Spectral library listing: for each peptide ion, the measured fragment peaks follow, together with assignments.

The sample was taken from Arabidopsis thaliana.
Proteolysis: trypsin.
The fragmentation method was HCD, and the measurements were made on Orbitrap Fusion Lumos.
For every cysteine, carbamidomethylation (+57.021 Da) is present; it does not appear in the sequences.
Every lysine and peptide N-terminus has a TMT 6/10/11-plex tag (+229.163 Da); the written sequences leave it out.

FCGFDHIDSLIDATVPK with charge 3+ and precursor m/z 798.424
{110.0713, 0.19} = imm(H)
{120.0808, 0.47} = imm(F)
{136.0757, 0.13}
{159.0918, 0.15}
{175.1191, 0.16}
{178.3038, 0.17}
{178.3135, 0.64}
{183.1494, 0.15}
{211.1443, 0.14}
{230.1705, 0.51} = cleaved tag
{331.2186, 0.13}
{359.2137, 0.26}
{376.2766, 0.43} = y1
{430.2508, 0.19}
{444.3029, 0.41}
{447.3142, 0.17}
{466.1647, 0.12}
{473.3298, 1.00} = y2
{483.2307, 0.11}
{489.7282, 0.13}
{497.2284, 0.33} = b6++
{553.7686, 0.13} = b7++
{575.3731, 0.29}
{580.2075, 0.13}
{596.8583, 0.46}
{611.2834, 0.51} = b8++
{626.3713, 0.14}
{640.8051, 0.13}
{645.2896, 0.12}
{645.7935, 0.32} = b9-H2O++
{648.3936, 0.22}
{653.6629, 0.11}
{654.7996, 0.34} = b9++
{657.4136, 0.20}
{683.3941, 0.34}
{688.4564, 0.25}
{702.3376, 0.15} = b10-H2O++
{711.3421, 0.15} = b10++
{720.2665, 0.19}
{723.7023, 0.11}
{738.3611, 0.12}
{738.8570, 0.23}
{752.3838, 0.15}
{760.4353, 0.25} = y12-H2O++
{776.7395, 0.66}
{787.5261, 0.14}
{809.3181, 0.14}
{814.4531, 0.16}
{825.8999, 0.14}
{830.4634, 0.16}
{831.4694, 0.34}
{834.4578, 0.24}
{853.9510, 0.31}
{854.4504, 0.37}
{856.3873, 0.34} = b5
{858.5660, 0.11}
{859.5103, 0.21} = y6
{885.5168, 0.16}
{931.5128, 0.19}
{978.5378, 0.27}
{993.4516, 0.14} = b6
{1081.0570, 0.16}
{1095.6494, 0.14}
{1119.5239, 0.14}
Conf.: near certain